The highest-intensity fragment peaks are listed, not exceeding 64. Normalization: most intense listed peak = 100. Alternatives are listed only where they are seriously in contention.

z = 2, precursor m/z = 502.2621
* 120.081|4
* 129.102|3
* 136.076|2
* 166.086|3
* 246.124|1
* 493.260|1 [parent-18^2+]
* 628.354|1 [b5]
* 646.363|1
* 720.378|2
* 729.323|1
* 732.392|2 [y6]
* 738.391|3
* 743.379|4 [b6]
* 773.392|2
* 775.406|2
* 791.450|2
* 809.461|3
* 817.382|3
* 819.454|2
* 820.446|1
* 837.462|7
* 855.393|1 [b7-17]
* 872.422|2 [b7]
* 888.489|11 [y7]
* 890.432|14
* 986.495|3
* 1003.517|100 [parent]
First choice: DRLSRDEL
Confidence: good, 90%
Other possibilities: -
Molecular formula: C40H70N14O16
Theoretical neutral mass: 1002.5094 Da
Explained intensity: 68%
Source protein: Collagen alpha-1(VI) chain (COL6A1, P12109)
Stretches of unproven order: L3-R5

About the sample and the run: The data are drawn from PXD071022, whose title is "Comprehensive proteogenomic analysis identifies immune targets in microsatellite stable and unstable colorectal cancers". Taxonomy: Homo sapiens. Sample conditions: material: primary tumor tissue (colon); clinical group: colorectal adenocarcinoma; extract: HLA class I peptides (W6/32 immunoprecipitation). The peptides under study were measured in the absence of a protease digestion step. Acquisition was done on Orbitrap Ascend.